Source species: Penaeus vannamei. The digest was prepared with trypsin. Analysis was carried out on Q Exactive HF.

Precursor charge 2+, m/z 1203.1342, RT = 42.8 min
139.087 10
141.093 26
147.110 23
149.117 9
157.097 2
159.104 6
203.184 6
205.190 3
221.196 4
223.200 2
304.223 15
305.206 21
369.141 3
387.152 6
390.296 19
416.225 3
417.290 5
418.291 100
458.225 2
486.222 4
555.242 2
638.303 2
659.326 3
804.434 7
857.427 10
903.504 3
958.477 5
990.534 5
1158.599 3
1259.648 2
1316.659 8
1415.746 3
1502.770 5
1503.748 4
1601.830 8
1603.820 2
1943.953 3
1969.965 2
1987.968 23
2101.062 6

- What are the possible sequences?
    [iTRAQ8plex]-LPSSDVSVGTTVTPTGWGRPS | secure

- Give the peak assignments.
  internal VG 157.097; internal PSSD 387.152; a1 390.296; y4 416.225; b1 418.291; internal PSSDV 486.222; y6 659.326; b5 804.434; y8 857.427; b6 903.504; y9 958.477; b7 990.534; y11 1158.599; y12 1259.648; y13 1316.659; y14 1415.746; y15 1502.770; y16 1601.830; y20-H2O 1969.965; y20 1987.968